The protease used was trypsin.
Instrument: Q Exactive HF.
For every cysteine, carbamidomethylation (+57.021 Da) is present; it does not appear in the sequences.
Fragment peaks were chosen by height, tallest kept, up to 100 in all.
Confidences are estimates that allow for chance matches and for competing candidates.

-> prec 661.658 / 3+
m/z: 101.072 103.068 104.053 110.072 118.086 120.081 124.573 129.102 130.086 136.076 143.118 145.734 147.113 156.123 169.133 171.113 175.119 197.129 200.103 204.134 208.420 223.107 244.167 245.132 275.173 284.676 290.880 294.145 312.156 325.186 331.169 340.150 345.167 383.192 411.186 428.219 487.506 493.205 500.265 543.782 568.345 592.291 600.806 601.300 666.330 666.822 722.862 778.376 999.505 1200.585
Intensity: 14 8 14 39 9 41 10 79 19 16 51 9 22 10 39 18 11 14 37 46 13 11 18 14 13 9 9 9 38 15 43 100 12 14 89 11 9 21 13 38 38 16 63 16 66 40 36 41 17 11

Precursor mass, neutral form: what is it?
Using (m/z − 1.00728) × 3, the mass is 1981.952 Da.

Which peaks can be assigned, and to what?
147.113 y1, 204.134 y2, 275.173 y3, 999.505 y10, 500.265 y10++, 543.782 y11++, 1200.585 y12, 600.806 y12++, 666.330 y13++, 722.862 y14++, 340.150 b3, 411.186 b4, 129.102 y1-H2O, 130.086 y1-NH3, 592.291 y12-NH3++, 778.376 y15-NH3++, 312.156 a3, 383.192 a4, 200.103 int. AQ, 245.132 int. LM, 101.072 immonium Q, 104.053 immonium M, 110.072 immonium H

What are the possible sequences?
{"(-17.03)-QDLAQLMNSSGSHKDLAGK": "secure"}

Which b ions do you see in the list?
b3 and b4.

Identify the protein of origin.
COP9 signalosome complex subunit 4 (COPS4, Q9BT78), residues 7 to 25.